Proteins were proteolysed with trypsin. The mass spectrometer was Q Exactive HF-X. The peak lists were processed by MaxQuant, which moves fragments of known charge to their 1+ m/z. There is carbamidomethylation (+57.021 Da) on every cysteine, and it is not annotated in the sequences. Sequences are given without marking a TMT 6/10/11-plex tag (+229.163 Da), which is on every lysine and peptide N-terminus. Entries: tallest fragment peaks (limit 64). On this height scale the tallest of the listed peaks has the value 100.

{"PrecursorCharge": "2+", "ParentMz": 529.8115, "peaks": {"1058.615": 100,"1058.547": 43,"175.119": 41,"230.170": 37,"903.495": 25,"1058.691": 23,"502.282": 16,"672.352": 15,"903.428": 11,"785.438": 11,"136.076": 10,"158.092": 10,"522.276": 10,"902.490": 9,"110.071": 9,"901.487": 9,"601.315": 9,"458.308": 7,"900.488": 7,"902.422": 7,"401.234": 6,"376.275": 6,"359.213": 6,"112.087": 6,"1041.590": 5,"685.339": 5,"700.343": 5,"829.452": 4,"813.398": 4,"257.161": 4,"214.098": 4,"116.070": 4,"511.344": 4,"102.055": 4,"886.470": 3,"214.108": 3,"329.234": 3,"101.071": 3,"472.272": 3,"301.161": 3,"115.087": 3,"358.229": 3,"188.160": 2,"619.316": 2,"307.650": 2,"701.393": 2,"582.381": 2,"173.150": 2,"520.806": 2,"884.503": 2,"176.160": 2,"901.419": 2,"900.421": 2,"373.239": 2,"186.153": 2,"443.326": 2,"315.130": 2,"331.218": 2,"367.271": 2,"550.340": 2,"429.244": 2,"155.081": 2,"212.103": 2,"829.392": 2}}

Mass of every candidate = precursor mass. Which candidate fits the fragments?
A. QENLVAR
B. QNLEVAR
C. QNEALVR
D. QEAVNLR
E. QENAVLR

Answer: C (QNEALVR).

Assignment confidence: 98%
Labelled peaks:
101.071 imm. Q
102.055 imm. E
112.087 imm. R-17
158.092 y1-17
175.119 y1
230.170 cleaved tag
257.161 y2-17
315.130 internal-NEA
358.229 b1
458.308 y4
472.272 b2
520.806 parent-18^2
601.315 b3
672.352 b4
701.393 y6
785.438 b5
884.503 b6
1058.615 parent